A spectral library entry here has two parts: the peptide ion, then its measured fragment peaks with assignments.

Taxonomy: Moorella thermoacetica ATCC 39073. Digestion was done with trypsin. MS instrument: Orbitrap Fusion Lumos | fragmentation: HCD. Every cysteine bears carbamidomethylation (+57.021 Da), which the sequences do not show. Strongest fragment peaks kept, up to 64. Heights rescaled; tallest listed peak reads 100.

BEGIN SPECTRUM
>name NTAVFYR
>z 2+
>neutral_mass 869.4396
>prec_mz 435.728
peak_mz|relative abundance|ion
120.08|3|immonium F
127.09|33|
129.07|4|
136.08|5|immonium Y
143.08|5|
155.08|20|
158.09|10|y1-NH3+
171.08|5|
172.11|7|
175.12|100|y1+
178.25|3|
185.09|3|
185.17|4|
187.14|10|
188.10|8|a2+
197.13|5|
209.06|3|
212.10|6|
214.16|3|
215.14|4|
216.10|9|b2+
221.10|3|
226.12|11|
227.18|5|
233.13|5|
242.15|3|
245.12|12|
255.15|16|
261.12|4|
262.15|14|
265.13|4|
272.17|6|
283.14|20|
321.16|9|y2-NH3+
338.18|5|
344.19|5|
349.22|5|
351.20|4|
361.22|26|
368.23|6|
373.23|7|
382.18|3|
396.22|5|
398.24|5|
399.21|14|
404.21|7|
406.75|5|
417.22|10|
418.21|17|
468.23|4|y3-NH3+
474.31|75|
485.25|25|y3+
515.33|3|
584.32|27|y4+
587.39|73|
630.36|5|
655.36|29|y5+
686.42|7|
697.44|5|
698.42|28|
715.45|46|
756.41|3|
766.39|7|
773.45|13|
END SPECTRUM
Confidence: 99%

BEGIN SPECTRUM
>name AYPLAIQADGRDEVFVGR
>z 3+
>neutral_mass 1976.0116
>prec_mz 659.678
peak_mz|relative abundance|ion
110.07|6|
120.08|8|immonium F
129.10|6|
136.08|39|immonium Y
147.11|4|
157.13|4|
169.13|5|
173.13|7|
175.12|10|y1+
178.24|11|
183.15|35|PL-CO internal
185.16|5|
187.07|5|AD internal
197.13|6|
201.12|7|
207.11|31|a2+
211.14|19|PL internal
215.14|4|
230.08|17|
235.11|6|b2+
282.18|20|PLA internal
341.19|4|
343.16|7|
367.27|4|
395.27|4|PLAI internal
456.22|6|
478.28|4|y4+
487.20|4|
515.78|4|
517.77|33|y9++
567.26|4|
575.29|5|y10++
577.35|4|y5+
581.65|13|y16+++
581.98|18|y16+++ M+1
585.26|4|
610.80|13|y11++
666.33|9|y12-NH3++
674.83|29|y12++
706.39|6|y6+
709.39|4|
731.38|37|y13++
755.38|5|
762.31|9|
766.90|100|y14++
771.44|8|
804.44|4|
805.45|6|
821.41|4|y7+
823.44|42|y15++
833.42|6|
863.45|4|y16-NH3++
871.96|76|y16++
872.46|90|y16++ M+1
875.48|5|
876.48|11|
923.42|5|
925.38|11|
931.47|4|
941.43|9|
975.56|9|
1018.51|4|
1030.55|4|
1117.59|4|
END SPECTRUM
Confidence: 99%